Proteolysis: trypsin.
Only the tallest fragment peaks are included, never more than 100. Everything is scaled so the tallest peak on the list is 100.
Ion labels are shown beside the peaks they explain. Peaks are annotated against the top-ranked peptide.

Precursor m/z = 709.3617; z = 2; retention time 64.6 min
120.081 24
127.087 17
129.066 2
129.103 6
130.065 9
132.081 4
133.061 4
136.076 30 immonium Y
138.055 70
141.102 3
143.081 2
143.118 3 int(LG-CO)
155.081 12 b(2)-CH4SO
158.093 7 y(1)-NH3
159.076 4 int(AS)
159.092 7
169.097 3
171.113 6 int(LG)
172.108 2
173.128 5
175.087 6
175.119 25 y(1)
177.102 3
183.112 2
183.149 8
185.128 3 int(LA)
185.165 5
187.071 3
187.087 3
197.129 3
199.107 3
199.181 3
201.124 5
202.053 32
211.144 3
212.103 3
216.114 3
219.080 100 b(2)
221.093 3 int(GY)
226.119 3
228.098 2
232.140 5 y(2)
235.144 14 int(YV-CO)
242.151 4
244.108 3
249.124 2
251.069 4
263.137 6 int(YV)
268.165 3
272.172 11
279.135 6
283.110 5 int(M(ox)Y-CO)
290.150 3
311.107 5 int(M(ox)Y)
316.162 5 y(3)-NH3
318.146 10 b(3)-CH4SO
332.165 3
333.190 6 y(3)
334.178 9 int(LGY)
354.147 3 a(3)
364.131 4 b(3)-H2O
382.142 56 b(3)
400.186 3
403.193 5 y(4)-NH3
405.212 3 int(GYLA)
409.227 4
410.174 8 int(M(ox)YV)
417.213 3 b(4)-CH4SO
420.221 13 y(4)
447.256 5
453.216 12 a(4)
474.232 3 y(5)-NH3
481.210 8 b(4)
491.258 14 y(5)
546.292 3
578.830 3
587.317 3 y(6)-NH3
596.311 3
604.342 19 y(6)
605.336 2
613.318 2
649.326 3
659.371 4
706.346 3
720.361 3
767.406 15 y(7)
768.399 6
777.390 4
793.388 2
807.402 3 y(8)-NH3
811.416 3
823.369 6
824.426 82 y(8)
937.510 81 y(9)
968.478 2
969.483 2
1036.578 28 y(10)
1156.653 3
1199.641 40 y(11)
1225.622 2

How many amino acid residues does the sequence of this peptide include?
Residue count: 13.

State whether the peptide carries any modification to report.
Yes, the peptide has oxidation on M2.

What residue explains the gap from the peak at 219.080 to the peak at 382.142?
The residue matching the gap of 163.062 is tyrosine (Y), residue mass 163.063.

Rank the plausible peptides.
AM(ox)YVLGYLASTGR [0.99]

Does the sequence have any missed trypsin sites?
It has none.

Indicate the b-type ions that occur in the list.
b2, b3 and b4.

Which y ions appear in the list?
y1, y2, y3, y4, y5, y6, y7, y8, y9, y10 and y11.

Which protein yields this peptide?
Beta'-coat protein (PTSG_04177, F2U6T9, Salpingoeca rosetta), residues 560 to 572.